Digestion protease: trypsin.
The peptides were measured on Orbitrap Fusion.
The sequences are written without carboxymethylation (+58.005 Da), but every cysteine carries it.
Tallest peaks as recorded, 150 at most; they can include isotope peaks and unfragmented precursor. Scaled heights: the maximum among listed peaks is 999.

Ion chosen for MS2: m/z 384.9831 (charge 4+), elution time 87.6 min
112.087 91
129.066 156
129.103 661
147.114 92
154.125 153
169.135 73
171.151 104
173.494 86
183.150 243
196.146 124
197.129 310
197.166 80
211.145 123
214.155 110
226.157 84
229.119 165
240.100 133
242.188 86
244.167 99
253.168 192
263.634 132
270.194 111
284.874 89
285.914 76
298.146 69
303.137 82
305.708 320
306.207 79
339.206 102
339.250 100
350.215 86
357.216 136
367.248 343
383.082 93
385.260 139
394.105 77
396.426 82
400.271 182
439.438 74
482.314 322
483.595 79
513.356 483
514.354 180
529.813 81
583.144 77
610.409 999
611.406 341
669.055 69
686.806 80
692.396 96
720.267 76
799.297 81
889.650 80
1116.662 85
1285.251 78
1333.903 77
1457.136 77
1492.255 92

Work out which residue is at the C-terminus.
The residue is lysine (K).

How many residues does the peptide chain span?
13 residues in total.

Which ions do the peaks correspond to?
m/z 112.087: R-NH3 immonium
m/z 129.103: y1-H2O
m/z 147.114: y1
m/z 169.135: b3-H2O(2+)
m/z 226.157: y2-H2O
m/z 242.188: b2
m/z 244.167: y2
m/z 305.708: y5(2+)
m/z 306.207: y5(2+) 13C
m/z 339.206: int QLP
m/z 357.216: int KLD
m/z 367.248: int PLR
m/z 400.271: y3
m/z 513.356: y4
m/z 610.409: y5

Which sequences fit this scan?
LKLDSEQLPLRPK
Match confidence: almost certain, 98%
Also possible: none

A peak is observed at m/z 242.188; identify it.
m/z 242.188 corresponds to b2, i.e. the first 2 residues (LK), charge 1+.

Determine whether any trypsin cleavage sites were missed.
1 (after K2).